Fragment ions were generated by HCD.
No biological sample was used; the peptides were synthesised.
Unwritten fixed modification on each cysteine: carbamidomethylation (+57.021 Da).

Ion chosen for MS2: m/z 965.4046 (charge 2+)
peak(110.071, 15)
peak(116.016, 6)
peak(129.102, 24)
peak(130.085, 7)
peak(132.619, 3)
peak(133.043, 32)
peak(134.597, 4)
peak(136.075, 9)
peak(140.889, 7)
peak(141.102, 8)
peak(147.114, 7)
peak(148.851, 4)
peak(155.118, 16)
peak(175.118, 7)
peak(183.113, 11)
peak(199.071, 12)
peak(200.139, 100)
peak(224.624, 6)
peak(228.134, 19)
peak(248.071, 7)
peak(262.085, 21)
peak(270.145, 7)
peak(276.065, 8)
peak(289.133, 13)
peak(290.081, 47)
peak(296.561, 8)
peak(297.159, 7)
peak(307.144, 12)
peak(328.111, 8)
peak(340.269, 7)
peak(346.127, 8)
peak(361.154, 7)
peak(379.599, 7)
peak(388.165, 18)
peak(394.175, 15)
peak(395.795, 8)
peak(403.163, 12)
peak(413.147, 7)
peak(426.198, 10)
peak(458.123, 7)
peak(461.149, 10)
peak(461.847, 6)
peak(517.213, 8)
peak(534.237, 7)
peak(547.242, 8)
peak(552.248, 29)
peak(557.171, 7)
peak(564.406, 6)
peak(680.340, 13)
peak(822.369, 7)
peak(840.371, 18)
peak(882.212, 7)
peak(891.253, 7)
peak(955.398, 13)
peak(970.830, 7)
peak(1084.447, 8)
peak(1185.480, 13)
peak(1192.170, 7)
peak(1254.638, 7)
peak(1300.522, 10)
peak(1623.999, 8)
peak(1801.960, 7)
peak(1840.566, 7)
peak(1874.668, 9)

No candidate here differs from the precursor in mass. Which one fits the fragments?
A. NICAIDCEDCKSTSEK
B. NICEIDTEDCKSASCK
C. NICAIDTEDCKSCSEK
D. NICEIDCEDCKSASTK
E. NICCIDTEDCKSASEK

Best fit: B
b and y ions with a match: 3 for A, 13 for B, 3 for C, 6 for D and 3 for E.

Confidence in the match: confident, 99%
Matched peaks:
| m/z | ion |
|---|---|
| 129.102 | y_1-H2O |
| 130.085 | y_1-NH3 |
| 133.043 | imm C(cam) |
| 147.114 | y_1 |
| 200.139 | a_2 |
| 228.134 | b_2 |
| 289.133 | y_2-H2O |
| 307.144 | y_2 |
| 346.127 | int(DTE) |
| 388.165 | b_3 |
| 394.175 | y_3 |
| 403.163 | int(ICE) |
| 461.149 | int(DTED) |
| 517.213 | b_4 |
| 534.237 | y_5-H2O |
| 552.248 | y_5 |
| 680.340 | y_6 |
| 822.369 | y_7-H2O |
| 840.371 | y_7 |
| 955.398 | y_8 |
| 1084.447 | y_9 |
| 1185.480 | y_10 |
| 1300.522 | y_11 |